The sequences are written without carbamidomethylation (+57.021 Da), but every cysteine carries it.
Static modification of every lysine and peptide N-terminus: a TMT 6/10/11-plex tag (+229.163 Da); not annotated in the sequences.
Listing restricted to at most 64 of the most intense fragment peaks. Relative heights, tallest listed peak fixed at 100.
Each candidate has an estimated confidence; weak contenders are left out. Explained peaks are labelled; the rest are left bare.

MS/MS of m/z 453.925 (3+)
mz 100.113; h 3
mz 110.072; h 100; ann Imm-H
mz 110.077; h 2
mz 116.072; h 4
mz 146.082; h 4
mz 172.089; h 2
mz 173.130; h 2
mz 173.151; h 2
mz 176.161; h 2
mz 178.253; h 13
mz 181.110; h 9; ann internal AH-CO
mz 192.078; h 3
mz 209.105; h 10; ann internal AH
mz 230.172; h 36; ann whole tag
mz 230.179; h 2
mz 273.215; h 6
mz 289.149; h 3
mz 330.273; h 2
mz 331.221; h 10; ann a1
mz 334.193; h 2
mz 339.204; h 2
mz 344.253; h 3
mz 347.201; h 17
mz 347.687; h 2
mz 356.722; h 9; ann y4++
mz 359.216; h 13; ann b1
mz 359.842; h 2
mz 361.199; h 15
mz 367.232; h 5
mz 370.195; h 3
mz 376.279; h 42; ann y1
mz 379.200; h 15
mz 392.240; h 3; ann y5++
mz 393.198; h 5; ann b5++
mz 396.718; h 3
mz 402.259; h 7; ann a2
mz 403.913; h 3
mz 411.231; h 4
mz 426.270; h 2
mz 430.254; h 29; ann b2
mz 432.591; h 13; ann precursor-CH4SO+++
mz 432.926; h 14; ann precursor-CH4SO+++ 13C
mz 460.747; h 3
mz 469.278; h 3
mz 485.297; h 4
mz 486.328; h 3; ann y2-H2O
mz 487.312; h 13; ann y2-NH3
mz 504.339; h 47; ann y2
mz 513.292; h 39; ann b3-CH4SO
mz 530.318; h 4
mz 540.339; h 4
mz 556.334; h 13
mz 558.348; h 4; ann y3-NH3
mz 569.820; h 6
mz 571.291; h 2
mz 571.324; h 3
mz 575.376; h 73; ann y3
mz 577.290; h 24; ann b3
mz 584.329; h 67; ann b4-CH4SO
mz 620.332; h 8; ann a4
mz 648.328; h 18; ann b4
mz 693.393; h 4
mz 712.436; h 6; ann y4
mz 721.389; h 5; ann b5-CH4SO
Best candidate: EAM[+15.9949]AHAQK (prob. 0.99)
Elemental formula: C52[13C]8H100N14[15N]2O17S; Theoretical neutral mass: 1358.7382 Da; Cleavages seen: 7 of 7; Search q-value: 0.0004; Species: Desulfitobacterium hafniense

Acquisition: The origin of the sample is Desulfitobacterium hafniense DCB-2. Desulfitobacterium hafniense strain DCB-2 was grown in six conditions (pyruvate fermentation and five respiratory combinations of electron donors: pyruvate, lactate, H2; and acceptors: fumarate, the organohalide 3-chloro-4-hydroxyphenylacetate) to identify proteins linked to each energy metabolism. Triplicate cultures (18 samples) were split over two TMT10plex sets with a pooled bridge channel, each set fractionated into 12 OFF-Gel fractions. Conditions of this sample: strain: DCB-2; material: cells; extract: OFF-Gel peptide fraction; fraction: 09. The protease here was trypsin. Tandem mass spectra were obtained on Orbitrap Fusion Lumos by means of HCD fragmentation.